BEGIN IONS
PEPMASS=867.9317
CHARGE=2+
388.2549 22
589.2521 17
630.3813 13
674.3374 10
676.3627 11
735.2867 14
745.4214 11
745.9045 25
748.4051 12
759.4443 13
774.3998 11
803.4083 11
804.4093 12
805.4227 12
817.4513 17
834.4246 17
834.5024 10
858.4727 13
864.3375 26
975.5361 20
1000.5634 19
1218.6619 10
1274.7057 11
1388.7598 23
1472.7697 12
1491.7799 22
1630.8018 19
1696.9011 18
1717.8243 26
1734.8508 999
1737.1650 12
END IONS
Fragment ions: [(388.2549, "y3 +QLK"), (630.3813, "y5 +EI"), (1000.5634, "y8 +ELQ"), (735.2867, "b5"), (864.3375, "b6 +E"), (1472.7697, "y11-H2O"), (1734.8508, "p")]
Best candidate: DEEK(+86.04)M(+15.99)ELQEIQLK
Chance of being right: 20%
Other candidates: DEEK(+86.04)M(+15.99)EIQEIQLK, probability 20%
The sequence fits with Ile and with Leu.

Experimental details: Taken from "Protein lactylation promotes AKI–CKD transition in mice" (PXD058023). The sample was taken from Mus musculus. Sample details: material: kidney. The protein sample was treated with trypsin for digestion. MS/MS acquired on timsTOF Pro. The peak lists were processed by MaxQuant, which moves fragments of known charge to their 1+ m/z.